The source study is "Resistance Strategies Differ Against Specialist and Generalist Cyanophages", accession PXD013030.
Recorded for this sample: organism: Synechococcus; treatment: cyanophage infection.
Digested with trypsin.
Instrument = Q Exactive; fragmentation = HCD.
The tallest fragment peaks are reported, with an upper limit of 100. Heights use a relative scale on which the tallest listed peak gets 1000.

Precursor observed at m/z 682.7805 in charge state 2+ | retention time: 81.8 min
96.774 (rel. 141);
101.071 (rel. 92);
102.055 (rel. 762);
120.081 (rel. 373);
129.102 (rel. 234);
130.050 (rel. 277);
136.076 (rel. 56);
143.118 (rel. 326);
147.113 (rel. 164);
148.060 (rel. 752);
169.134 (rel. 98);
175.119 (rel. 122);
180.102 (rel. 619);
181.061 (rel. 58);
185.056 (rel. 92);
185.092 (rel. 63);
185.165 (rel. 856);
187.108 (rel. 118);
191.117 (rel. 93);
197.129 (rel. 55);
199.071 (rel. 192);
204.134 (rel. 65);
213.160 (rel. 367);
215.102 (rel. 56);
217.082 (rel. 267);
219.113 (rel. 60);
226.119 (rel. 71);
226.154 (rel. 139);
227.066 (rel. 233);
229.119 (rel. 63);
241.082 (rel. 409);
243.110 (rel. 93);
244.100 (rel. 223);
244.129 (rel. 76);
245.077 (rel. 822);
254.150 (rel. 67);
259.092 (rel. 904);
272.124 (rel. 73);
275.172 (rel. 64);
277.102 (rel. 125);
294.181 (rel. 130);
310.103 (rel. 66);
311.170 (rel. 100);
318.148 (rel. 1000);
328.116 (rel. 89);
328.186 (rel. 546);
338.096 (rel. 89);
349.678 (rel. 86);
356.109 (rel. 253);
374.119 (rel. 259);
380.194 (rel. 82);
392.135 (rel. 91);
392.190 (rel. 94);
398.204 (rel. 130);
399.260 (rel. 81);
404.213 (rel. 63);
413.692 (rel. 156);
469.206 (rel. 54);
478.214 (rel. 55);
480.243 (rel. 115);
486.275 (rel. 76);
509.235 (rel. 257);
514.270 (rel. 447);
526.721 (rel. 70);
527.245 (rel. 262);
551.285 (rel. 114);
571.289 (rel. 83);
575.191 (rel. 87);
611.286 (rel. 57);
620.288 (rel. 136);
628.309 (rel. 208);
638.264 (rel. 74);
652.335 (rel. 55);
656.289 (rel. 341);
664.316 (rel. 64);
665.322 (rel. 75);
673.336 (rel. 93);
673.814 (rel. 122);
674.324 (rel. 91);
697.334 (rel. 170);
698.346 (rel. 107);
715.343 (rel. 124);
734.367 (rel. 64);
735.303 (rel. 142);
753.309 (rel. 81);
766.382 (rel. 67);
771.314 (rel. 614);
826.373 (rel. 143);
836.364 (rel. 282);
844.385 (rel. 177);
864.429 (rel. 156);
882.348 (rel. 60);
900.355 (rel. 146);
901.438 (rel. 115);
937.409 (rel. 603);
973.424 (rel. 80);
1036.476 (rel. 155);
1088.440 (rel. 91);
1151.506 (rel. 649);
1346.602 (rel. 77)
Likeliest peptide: [Carbamidomethyl]-LM[Oxidation]PVGGSEEDEE
Assignment confidence: 0.75
Lower-ranked matches: anything else (prob. 0.25)
Measured neutral mass: 1363.546 Da
Fragment annotation:
immonium E	102.055
y1-H2O	130.050
a1	143.118
y1	148.060
b2-CH4SO	254.150
y2-H2O	259.092
y2	277.102
PVGG internal	311.170
b2	318.148
y3-H2O	374.119
y3	392.135
PVGGS internal	398.204
a4	486.275
b4	514.270
PVGGSE internal	527.245
b5	571.289
b6	628.309
b7-H2O	697.334
b7	715.343
b8-H2O	826.373
b8	844.385
b9	973.424
b10	1088.440